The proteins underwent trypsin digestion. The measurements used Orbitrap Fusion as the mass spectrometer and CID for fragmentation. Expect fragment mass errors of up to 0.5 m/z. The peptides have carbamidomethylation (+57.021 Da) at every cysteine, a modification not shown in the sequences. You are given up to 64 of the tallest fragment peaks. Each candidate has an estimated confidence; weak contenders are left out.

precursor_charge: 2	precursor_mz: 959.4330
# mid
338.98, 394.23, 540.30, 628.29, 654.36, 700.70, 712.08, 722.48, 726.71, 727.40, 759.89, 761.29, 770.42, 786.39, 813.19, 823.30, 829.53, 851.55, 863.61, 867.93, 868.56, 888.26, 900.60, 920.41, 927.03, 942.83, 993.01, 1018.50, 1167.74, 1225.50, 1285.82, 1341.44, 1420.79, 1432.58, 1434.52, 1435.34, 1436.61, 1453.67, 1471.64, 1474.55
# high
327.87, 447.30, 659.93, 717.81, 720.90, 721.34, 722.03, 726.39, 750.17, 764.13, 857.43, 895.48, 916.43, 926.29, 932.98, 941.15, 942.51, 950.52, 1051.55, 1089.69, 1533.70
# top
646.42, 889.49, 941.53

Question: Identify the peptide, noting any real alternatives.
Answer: LAEALSDEAEQQDAGGGKE
Certainty: 99%

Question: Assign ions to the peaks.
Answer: 447.30 [y5], 761.29 [y8], 829.53 [b8], 889.49 [y9], 900.60 [b9], 950.52 [precursor-18^2+], 1018.50 [y10], 1089.69 [y11], 1285.82 [b12], 1420.79 [y14], 1453.67 [b14-18], 1471.64 [b14], 1533.70 [y15]

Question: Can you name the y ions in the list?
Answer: y5, y8, y9, y10, y11, y14 and y15.